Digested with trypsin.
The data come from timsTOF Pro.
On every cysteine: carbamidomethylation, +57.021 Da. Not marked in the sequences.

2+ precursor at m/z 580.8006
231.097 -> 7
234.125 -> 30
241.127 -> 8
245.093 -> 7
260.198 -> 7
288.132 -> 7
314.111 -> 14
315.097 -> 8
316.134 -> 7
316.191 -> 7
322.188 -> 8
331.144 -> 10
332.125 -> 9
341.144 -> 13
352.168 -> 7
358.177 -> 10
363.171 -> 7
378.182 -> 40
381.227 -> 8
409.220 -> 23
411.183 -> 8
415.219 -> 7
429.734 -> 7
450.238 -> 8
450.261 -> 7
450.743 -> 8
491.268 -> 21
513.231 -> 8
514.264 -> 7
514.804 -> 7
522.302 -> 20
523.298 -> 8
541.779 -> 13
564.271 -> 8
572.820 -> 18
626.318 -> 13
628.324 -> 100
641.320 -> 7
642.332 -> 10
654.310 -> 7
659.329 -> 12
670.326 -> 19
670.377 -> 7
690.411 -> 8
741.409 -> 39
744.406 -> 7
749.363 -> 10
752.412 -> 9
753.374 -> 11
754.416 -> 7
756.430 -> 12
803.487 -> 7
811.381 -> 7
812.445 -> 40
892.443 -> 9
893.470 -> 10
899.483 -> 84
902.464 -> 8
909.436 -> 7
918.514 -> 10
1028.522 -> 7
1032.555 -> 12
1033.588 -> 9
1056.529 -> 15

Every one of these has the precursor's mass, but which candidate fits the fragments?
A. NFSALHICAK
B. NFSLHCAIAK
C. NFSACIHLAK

The answer is A. b and y ions that find a matching peak: 8 for A, 3 for B and 4 for C.

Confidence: secure
Assigned peaks: y3+ = 378.182, y4+ = 491.268, y5+ = 628.324, y6+ = 741.409, y7+ = 812.445, y8+ = 899.483, y8++ = 450.238, b6+ = 670.326, y9-H2O+ = 1028.522, b2-NH3+ = 245.093, b3-H2O+ = 331.144, b3-NH3+ = 332.125, a2+ = 234.125, a6+ = 642.332, internal ALH = 322.188, internal SALH = 409.220, internal HIC = 411.183, y8++ isotope = 450.743